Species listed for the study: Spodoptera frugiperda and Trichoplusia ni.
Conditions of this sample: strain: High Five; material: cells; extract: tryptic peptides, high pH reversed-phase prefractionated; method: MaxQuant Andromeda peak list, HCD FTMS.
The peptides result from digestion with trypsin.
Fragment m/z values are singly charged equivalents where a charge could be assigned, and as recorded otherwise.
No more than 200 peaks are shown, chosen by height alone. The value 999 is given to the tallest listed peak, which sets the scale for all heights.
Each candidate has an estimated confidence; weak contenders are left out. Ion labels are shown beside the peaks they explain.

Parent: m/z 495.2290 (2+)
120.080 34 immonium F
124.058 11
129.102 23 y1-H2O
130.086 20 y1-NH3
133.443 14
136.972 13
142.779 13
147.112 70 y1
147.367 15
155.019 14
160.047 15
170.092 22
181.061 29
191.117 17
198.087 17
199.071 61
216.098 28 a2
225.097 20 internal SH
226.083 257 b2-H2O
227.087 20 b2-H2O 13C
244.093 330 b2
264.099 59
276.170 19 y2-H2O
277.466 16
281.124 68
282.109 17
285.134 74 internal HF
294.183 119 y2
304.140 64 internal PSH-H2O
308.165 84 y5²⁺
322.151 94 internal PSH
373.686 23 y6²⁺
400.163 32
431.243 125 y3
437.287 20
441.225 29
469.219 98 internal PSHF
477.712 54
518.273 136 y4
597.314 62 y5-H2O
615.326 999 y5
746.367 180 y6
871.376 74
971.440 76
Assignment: ENMPSHFK
Conf.: 0.99
PTMs: none | Calculated monoisotopic mass: 988.4437 Da | Precursor mass error: -0.2 ppm | Explained intensity: 81% | Backbone bonds with an ion: 6 of 7 | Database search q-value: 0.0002 | Measured neutral mass: 988.443 Da | Order not shown by the fragments: E1-N2